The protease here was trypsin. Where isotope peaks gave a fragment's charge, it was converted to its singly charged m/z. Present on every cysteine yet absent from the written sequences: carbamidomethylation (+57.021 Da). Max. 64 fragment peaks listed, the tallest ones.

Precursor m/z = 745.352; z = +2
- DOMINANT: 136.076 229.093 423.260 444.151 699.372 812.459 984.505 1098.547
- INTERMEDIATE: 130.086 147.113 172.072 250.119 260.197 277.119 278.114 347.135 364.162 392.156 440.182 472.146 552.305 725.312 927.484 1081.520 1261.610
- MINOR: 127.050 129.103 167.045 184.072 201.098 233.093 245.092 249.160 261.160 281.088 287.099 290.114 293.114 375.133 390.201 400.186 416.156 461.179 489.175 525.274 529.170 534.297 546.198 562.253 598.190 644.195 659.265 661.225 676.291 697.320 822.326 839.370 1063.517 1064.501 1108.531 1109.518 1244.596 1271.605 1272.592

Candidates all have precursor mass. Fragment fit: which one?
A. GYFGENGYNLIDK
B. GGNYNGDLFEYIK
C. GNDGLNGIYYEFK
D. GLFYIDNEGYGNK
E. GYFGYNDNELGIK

Selected: B, GGNYNGDLFEYIK. Count the b and y ions that match: 1 for A, 12 for B, 3 for C, 2 for D and 2 for E.

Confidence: confident, 99%
Ions assigned: 147.113 [y1+], 260.197 [y2+], 423.260 [y3+], 552.305 [y4+], 699.372 [y5+], 812.459 [y6+], 927.484 [y7+], 984.505 [y8+], 1098.547 [y9+], 1261.610 [y10+], 229.093 [b3+], 392.156 [b4+], 129.103 [y1-H2O+], 130.086 [y1-NH3+], 534.297 [y4-H2O+], 1081.520 [y9-NH3+], 1244.596 [y10-NH3+], 375.133 [b4-NH3+], 489.175 [b5-NH3+], 546.198 [b6-NH3+], 661.225 [b7-NH3+], 201.098 [a3+], 364.162 [a4+], 172.072 [int(GN)], 250.119 [int(NY-CO)], 261.160 [int(LF)], 277.119 [int(FE)], 278.114 [int(NY)], 287.099 [int(NGD)], 293.114 [int(EY)], 390.201 [int(LFE)], 400.186 [int(NGDL)], 440.182 [int(FEY)], 136.076 [immonium Y]